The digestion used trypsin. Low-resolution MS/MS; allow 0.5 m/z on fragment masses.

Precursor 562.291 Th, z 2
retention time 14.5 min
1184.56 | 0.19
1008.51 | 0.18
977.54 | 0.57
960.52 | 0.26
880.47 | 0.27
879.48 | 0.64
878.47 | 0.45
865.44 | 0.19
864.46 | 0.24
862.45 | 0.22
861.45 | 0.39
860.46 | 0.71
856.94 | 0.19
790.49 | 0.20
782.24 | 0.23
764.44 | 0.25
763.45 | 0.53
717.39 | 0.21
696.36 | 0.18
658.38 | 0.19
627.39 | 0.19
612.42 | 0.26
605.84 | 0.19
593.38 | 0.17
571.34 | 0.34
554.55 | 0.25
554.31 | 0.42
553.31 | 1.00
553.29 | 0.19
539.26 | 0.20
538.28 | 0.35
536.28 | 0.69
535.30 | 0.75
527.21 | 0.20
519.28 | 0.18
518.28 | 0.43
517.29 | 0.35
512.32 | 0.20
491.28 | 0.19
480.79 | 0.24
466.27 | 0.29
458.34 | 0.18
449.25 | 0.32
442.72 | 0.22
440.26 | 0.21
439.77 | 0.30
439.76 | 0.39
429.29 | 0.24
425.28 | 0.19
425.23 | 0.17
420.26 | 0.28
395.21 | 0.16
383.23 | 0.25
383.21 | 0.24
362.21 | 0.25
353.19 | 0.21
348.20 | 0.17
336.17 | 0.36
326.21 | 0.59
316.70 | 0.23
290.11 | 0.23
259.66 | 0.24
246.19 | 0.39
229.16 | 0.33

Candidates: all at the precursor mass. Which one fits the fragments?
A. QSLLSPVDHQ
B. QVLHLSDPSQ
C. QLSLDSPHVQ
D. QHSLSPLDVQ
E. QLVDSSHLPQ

Option D. Counting the matched b and y ions gives 2 for A, 1 for B, 6 for C, 10 for D and 3 for E.

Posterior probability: 99%
Peak annotations: 246.19: y2, 336.17: b3-NH3, 353.19: b3, 439.76: b8 2+, 449.25: b4-NH3, 466.27: b4, 535.30: b5-H2O, 571.34: y5, 658.38: y6, 763.45: b7, 764.44: b7 iso1, 860.46: b8-H2O, 861.45: b8-H2O iso1, 878.47: b8, 960.52: b9-NH3, 977.54: b9